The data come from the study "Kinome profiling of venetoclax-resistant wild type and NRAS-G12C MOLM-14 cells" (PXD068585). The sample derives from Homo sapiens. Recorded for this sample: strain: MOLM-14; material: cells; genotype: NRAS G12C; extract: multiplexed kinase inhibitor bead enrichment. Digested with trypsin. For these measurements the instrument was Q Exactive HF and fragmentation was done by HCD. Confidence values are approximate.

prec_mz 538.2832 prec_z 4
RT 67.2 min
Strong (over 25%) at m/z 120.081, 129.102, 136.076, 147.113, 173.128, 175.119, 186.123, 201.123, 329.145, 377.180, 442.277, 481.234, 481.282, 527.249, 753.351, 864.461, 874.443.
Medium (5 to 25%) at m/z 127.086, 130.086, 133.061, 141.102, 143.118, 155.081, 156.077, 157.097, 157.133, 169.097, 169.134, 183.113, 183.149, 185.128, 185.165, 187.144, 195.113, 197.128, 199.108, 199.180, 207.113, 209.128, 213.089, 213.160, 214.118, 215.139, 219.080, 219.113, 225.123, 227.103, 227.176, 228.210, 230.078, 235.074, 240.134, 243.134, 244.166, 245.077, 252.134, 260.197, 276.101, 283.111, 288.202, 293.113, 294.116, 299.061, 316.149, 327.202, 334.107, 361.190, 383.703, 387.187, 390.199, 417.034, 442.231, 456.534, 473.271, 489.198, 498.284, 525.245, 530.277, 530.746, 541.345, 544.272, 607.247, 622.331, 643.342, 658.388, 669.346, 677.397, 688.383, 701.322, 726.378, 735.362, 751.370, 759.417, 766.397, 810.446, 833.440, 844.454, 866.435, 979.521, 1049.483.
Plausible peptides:
1) KETANVTVDNVLIPEHNEK | strong
Formula: C92H152N26O33; Bonds covered: 7 of 18; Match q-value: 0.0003; Protein: Interleukin-1 receptor-associated kinase 3 (IRAK3, Q9Y616); Protein positions: 127-145; Species: Homo sapiens; Order not shown by the fragments: K1-N5, T7-V11, P14-H16, N17-E18
Fragment annotation:
129.10,y1-H2O+
130.09,y1-NH3+
147.11,y1+
240.13,b2-H2O+
377.18,y6++
390.20,y3+
544.27,b5+
643.34,b6+
726.38,b7-H2O+
753.35,y6+
866.44,y7+
979.52,y8+